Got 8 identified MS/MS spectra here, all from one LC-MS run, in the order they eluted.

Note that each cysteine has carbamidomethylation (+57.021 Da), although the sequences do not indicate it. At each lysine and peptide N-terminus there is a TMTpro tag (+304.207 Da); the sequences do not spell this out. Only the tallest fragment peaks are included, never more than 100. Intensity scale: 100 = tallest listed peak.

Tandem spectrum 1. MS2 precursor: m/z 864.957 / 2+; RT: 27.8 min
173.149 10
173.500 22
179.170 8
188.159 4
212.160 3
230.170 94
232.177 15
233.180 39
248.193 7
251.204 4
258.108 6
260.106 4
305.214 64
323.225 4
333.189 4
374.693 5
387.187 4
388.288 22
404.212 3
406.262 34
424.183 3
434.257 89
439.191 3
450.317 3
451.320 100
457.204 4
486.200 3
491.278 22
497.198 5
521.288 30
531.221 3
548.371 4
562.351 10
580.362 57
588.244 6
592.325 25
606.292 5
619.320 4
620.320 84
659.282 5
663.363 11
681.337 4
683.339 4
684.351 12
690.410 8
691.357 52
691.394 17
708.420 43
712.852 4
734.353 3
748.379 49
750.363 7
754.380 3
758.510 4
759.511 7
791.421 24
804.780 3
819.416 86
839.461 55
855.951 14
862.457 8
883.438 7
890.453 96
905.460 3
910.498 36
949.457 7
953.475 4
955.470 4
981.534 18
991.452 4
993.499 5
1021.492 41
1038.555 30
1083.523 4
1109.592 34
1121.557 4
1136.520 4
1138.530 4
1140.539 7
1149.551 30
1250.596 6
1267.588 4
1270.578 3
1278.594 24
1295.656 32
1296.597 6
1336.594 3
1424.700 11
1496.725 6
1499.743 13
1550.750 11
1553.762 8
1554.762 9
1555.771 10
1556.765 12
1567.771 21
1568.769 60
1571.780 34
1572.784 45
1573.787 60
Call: EGEAGAAMQEK [0.99]
Matched intensity: 62%
Order taken from the database: none
Peaks accounted for: y(1)+ = 451.320, b(7)+ = 890.453, b(1)+ = 434.257, b(6)+ = 819.416, b(3)+ = 620.320, cleaved tag = 305.214, y(2)+ = 580.362, y(4)+ = 839.461, b(4)+ = 691.357, b(5)+ = 748.379, y(3)+ = 708.420, b(8)+ = 1021.492, y(5)+ = 910.498, a(1)+ = 406.262, y(8)+ = 1109.592, y(10)+ = 1295.656, b(9)+ = 1149.551, y(7)+ = 1038.555, a(3)+ = 592.325, a(6)+ = 791.421, b(10)+ = 1278.594, b(2)+ = 491.278, y(6)+ = 981.534, y(3)-NH3+ = 691.394, parent-H2O++ = 855.951, a(4)+ = 663.363, y(2)-H2O+ = 562.351, a(7)+ = 862.457, y(3)-H2O+ = 690.410, internal-QE = 258.108, a(10)+ = 1250.596, a(8)+ = 993.499, a(9)+ = 1121.557, internal-MQ = 260.106

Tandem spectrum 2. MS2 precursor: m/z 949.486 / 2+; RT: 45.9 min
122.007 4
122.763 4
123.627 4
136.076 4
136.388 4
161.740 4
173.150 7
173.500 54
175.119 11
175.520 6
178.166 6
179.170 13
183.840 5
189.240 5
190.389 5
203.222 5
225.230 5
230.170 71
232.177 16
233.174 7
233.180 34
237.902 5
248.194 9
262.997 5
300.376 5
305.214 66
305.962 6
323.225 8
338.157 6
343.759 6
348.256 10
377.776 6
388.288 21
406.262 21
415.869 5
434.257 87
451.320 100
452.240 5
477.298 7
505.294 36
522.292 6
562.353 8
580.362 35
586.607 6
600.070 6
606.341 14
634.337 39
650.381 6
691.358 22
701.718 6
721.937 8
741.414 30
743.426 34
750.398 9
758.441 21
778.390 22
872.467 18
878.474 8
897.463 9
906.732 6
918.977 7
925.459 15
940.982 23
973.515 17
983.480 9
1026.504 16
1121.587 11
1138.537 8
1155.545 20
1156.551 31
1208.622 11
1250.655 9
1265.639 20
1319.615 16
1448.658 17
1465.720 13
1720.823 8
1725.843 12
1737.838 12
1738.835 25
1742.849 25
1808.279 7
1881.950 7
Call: EAEGSFTEYEK [0.99]
Matched intensity: 47%
Order taken from the database: none
Peaks accounted for: y(1)+ = 451.320, b(1)+ = 434.257, cleaved tag = 305.214, b(3)+ = 634.337, b(2)+ = 505.294, y(2)+ = 580.362, y(3)+ = 743.426, parent-NH3++ = 940.982, b(5)+ = 778.390, b(4)+ = 691.358, a(1)+ = 406.262, b(8)+ = 1155.545, y(4)+ = 872.467, y(5)+ = 973.515, b(7)+ = 1026.504, b(6)+ = 925.459, a(3)+ = 606.341, a(5)+ = 750.398, a(6)+ = 897.463, y(2)-H2O+ = 562.353, a(2)+ = 477.298, Y immonium = 136.076

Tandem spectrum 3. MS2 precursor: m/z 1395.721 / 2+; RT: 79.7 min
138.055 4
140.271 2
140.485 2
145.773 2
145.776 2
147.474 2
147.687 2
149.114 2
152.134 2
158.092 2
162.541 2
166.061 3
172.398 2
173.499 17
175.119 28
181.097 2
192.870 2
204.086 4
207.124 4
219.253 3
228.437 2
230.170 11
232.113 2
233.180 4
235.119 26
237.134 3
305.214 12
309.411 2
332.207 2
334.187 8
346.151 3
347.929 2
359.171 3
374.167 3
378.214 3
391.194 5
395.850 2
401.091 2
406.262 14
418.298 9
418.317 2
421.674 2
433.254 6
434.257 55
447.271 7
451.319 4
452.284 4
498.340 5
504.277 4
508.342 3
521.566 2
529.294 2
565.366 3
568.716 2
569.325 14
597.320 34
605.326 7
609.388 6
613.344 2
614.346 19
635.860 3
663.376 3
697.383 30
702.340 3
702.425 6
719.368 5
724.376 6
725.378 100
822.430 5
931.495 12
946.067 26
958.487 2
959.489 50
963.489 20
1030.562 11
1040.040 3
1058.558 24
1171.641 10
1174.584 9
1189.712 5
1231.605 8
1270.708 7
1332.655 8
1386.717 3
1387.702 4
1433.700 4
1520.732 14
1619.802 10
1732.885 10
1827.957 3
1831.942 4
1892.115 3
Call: EYQPHVIVSTTGPNPFNTLTDR [0.99]
Matched intensity: 72%
Order taken from the database: P13-N14, P15-F16, T20-D21
Peaks accounted for: b(3)+ = 725.378, b(1)+ = 434.257, b(5)+ = 959.489, b(2)+ = 597.320, a(3)+ = 697.383, y(1)+ = 175.119, internal-PH = 235.119, b(6)+ = 1058.558, y(8)+ = 963.489, a(2)+ = 569.325, a(1)+ = 406.262, y(14)+ = 1520.732, a(5)+ = 931.495, cleaved tag = 305.214, a(6)+ = 1030.562, y(16)+ = 1732.885, b(7)+ = 1171.641, y(15)+ = 1619.802, y(10)+ = 1174.584, y(11)+ = 1231.605, internal-PHV = 334.187, y(12)+ = 1332.655, b(8)+ = 1270.708, internal-PHVI = 447.271, y(5)+ = 605.326, y(6)+ = 719.368, y(3)+ = 391.194, b(4)+ = 822.430, y(4)+ = 504.277, internal-PH-CO = 207.124, y(13)+ = 1433.700, y(17)+ = 1831.942, parent-H2O++ = 1386.717, y(3)-NH3+ = 374.167, internal-HV = 237.134, internal-NPF = 359.171, b(14)+ = 1827.957, y(6)-NH3+ = 702.340, y(1)-NH3+ = 158.092

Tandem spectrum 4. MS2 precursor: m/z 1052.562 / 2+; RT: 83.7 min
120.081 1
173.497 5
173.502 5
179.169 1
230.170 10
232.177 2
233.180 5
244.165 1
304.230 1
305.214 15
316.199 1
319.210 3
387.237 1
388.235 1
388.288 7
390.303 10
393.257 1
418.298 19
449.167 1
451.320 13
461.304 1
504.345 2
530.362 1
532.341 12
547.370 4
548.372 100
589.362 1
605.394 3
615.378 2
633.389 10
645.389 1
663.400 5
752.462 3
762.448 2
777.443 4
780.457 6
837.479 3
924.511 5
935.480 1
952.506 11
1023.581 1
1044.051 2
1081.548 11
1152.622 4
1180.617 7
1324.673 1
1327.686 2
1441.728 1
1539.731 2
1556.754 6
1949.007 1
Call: LNTFGDEVFNDPK [0.99]
Matched intensity: 83%
Order taken from the database: none
Peaks accounted for: y(2)+ = 548.372, b(1)+ = 418.298, cleaved tag = 305.214, y(1)+ = 451.320, b(2)+ = 532.341, b(6)+ = 952.506, b(7)+ = 1081.548, b(3)+ = 633.389, a(1)+ = 390.303, b(8)+ = 1180.617, b(11)+ = 1556.754, b(4)+ = 780.457, y(5)+ = 924.511, y(3)+ = 663.400, y(4)+ = 777.443, y(7)+ = 1152.622, a(3)+ = 605.394, b(5)+ = 837.479, a(4)+ = 752.462, b(9)+ = 1327.686, b(4)-H2O+ = 762.448, a(2)+ = 504.345, b(11)-NH3+ = 1539.731, b(3)-H2O+ = 615.378, parent-NH3++ = 1044.051, y(6)+ = 1023.581, b(10)+ = 1441.728, F immonium = 120.081, b(6)-NH3+ = 935.480, y(9)+ = 1324.673, y(2)-H2O+ = 530.362, y(3)-H2O+ = 645.389, internal-FGDE = 449.167

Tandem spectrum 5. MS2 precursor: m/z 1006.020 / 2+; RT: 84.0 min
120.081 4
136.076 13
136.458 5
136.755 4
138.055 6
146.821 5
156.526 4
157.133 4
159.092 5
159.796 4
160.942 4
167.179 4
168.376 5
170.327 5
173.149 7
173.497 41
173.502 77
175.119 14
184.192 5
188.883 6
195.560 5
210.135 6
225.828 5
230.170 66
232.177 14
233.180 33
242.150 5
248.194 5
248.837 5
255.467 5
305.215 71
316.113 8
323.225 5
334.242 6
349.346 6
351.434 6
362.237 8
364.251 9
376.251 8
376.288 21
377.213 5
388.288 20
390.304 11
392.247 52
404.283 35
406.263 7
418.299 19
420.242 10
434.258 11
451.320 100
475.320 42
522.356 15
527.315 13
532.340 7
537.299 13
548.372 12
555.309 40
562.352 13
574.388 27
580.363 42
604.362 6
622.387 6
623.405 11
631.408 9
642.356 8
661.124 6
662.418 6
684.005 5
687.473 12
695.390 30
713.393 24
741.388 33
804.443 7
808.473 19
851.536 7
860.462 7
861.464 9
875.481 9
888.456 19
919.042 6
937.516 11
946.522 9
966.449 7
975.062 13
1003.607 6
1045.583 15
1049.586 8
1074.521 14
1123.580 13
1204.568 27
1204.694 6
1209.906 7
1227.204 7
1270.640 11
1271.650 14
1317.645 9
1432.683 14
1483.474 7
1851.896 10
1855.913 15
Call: SYWFGEEIDEK [0.99]
Matched intensity: 39%
Order taken from the database: G5-E6
Peaks accounted for: y(1)+ = 451.320, cleaved tag = 305.215, b(1)+ = 392.247, y(2)+ = 580.363, b(2)+ = 555.309, b(3)+ = 741.388, y(3)+ = 695.390, a(3)+ = 713.393, b(4)+ = 888.456, y(4)+ = 808.473, b(6)+ = 1074.521, y(8)+ iso1 = 1271.650, b(2)-H2O+ = 537.299, y(2)-H2O+ = 562.352, y(7)+ = 1123.580, Y immonium = 136.076, a(2)+ = 527.315, y(8)+ = 1270.640, y(5)+ = 937.516, a(1)+ = 364.251, internal-GEE = 316.113, a(4)+ = 860.462, W immonium = 159.092, F immonium = 120.081

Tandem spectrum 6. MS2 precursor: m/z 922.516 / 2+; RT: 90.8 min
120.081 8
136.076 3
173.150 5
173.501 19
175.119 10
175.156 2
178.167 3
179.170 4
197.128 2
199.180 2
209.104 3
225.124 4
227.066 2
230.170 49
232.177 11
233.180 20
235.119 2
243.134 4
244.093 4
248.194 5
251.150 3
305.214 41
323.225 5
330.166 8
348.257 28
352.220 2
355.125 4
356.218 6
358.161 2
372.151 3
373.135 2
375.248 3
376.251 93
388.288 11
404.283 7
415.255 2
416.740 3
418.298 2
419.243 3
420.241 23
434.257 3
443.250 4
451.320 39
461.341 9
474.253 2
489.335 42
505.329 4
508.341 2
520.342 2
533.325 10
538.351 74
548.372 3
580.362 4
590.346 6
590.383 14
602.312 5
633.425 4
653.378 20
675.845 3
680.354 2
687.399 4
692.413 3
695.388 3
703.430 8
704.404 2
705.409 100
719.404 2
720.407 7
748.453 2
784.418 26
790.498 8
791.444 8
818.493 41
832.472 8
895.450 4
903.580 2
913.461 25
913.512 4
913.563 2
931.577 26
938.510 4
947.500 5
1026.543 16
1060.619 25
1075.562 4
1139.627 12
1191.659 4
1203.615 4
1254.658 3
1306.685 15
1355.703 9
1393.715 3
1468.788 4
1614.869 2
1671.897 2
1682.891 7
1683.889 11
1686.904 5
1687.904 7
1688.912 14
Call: AITDIIEMDSK [0.99]
Matched intensity: 65%
Order taken from the database: none
Peaks accounted for: b(4)+ = 705.409, b(1)+ = 376.251, y(2)+ = 538.351, b(2)+ = 489.335, cleaved tag = 305.214, b(5)+ = 818.493, y(1)+ = 451.320, a(1)+ = 348.257, y(4)+ = 784.418, b(6)+ = 931.577, y(5)+ = 913.461, b(7)+ = 1060.619, y(3)+ = 653.378, y(6)+ = 1026.543, b(9)+ = 1306.685, b(3)+ = 590.383, y(7)+ = 1139.627, y(9)+ = 1355.703, a(2)+ = 461.341, a(5)+ = 790.498, internal-ITD = 330.166, internal-IIE = 356.218, b(8)+ = 1191.659, internal-IE-H2O = 225.124, internal-ITDI = 443.250, internal-IE = 243.134, y(10)+ = 1468.788, b(4)-H2O+ = 687.399, y(5)-H2O+ = 895.450, parent-H2O++ = 913.512, y(8)+ = 1254.658, b(10)+ = 1393.715, a(6)+ = 903.580, b(6)-H2O+ = 913.563, y(2)-H2O+ = 520.342

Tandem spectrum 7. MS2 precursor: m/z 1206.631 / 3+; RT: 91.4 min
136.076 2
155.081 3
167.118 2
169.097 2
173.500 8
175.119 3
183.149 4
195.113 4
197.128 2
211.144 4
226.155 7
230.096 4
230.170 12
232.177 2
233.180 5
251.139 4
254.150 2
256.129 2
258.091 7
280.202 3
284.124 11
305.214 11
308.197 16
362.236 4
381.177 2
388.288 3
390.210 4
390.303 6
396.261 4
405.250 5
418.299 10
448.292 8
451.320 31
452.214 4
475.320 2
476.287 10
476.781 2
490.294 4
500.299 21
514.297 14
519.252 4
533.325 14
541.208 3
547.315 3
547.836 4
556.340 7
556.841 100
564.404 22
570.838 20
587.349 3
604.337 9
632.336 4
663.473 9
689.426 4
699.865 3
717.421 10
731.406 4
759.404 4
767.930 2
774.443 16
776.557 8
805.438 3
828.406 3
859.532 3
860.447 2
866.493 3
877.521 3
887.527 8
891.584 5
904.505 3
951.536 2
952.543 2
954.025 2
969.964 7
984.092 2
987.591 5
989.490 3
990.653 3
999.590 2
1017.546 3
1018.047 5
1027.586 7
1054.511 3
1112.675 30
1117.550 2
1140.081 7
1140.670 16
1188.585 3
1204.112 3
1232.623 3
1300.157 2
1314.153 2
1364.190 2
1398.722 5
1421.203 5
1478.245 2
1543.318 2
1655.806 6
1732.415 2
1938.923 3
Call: GGAGGLGIM[Oxidation]GLPPLPAPGEPCPLAQEEVIETNR [0.90]
Matched intensity: 22%
Order taken from the database: G2-A3, M9-A16, P17-E19, P20-C21, P22-L23, T31-N32
Peaks accounted for: b(7)+ = 774.443, b(11)-CH4SO+ = 1140.670, cleaved tag = 305.214, b(6)+ = 717.421, b(5)+ = 604.337, b(8)+ = 887.527, y(17)++ = 969.964, b(10)-CH4SO+ = 1027.586, y(14)+ = 1655.806, y(12)+ = 1398.722, y(3)+ = 390.210, y(4)+ = 519.252, a(6)+ = 689.426, y(5)+ = 632.336, b(3)+ = 490.294, y(6)+ = 731.406, b(1)+ = 362.236, y(1)+ = 175.119, y(8)+ = 989.490, y(14)++ = 828.406, y(10)+ = 1188.585, y(17)+ = 1938.923, a(8)+ = 859.532, y(12)++ = 699.865, b(4)+ = 547.315, y(9)+ = 1117.550, y(7)+ = 860.447

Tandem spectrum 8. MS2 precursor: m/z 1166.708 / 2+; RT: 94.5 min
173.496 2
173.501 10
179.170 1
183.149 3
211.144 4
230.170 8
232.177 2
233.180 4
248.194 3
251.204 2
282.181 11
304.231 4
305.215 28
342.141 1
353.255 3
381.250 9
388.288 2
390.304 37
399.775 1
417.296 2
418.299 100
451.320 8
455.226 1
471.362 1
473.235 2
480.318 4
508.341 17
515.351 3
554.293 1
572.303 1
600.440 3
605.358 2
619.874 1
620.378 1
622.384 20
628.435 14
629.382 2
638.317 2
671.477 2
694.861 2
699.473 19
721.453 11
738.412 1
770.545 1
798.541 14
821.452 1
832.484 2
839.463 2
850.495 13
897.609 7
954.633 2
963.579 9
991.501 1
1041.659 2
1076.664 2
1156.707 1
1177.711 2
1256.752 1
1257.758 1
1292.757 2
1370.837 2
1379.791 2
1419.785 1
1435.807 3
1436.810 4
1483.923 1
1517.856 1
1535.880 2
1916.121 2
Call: LPLAVVGSNTIIEVNGK [0.99]
Matched intensity: 82%
Order taken from the database: none
Peaks accounted for: b(1)+ = 418.299, a(1)+ = 390.304, cleaved tag = 305.215, y(3)+ = 622.384, b(4)+ = 699.473, y(2)+ = 508.341, b(3)+ = 628.435, b(5)+ = 798.541, y(5)+ = 850.495, y(4)+ = 721.453, internal-PLA = 282.181, y(6)+ = 963.579, internal-PLAV = 381.250, y(1)+ = 451.320, b(6)+ = 897.609, internal-PL = 211.144, y(11)+ iso1 = 1436.810, internal-PLAVV = 480.318, b(2)+ = 515.351, a(3)+ = 600.440, y(11)+ = 1435.807, internal-PL-CO = 183.149, a(4)+ = 671.477, y(3)-NH3+ = 605.358, y(8)+ = 1177.711, b(7)+ = 954.633, y(5)-H2O+ = 832.484, b(8)+ = 1041.659, y(7)+ = 1076.664, b(10)+ iso1 = 1257.758, y(12)-NH3+ = 1517.856, a(5)+ = 770.545, b(10)+ = 1256.752

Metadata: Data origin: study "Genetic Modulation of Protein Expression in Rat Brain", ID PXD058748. This one is from Rattus norvegicus. Sample details: material: whole brain. The digest was prepared with trypsin. Precursors were fragmented using HCD; instrument: Orbitrap Fusion.